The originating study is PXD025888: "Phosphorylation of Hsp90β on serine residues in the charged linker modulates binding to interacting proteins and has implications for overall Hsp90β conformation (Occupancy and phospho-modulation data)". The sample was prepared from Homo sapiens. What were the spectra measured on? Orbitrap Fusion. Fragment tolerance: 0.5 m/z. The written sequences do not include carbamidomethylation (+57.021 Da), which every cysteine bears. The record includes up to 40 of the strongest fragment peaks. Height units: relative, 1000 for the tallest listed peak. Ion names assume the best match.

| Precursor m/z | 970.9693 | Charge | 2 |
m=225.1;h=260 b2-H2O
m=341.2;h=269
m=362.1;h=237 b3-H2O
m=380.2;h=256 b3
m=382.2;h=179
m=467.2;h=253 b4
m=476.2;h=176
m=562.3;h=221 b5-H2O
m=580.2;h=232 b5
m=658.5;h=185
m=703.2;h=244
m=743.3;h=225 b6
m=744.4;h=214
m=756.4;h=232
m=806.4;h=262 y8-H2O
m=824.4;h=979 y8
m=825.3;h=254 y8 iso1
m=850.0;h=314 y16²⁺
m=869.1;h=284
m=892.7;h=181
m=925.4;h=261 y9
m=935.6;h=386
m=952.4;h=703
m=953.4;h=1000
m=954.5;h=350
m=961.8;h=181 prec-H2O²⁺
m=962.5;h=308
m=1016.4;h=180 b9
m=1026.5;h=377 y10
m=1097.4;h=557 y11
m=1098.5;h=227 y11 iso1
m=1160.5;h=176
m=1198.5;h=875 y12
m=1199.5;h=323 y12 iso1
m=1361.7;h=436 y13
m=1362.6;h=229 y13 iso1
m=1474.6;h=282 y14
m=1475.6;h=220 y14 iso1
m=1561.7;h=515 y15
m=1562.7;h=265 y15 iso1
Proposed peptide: NQHSLYTATTPPSSSPSR(+10.01)
Match probability: 0.99
Formula: C75[13C]6H127N21[15N]4O30
Monoisotopic mass: 1939.9263 Da
Mass error: -1.2 ppm
Share of listed intensity explained: 63%
Bonds covered: 9 of 17
Protein: TGF-beta-activated kinase 1 and MAP3K7-binding protein 3 (TAB3, Q8N5C8)
Residues: 395-412
Organism: Homo sapiens
Observed mass: 1939.924 Da
Residues whose order the peaks leave open: N1-Q2, P11-R18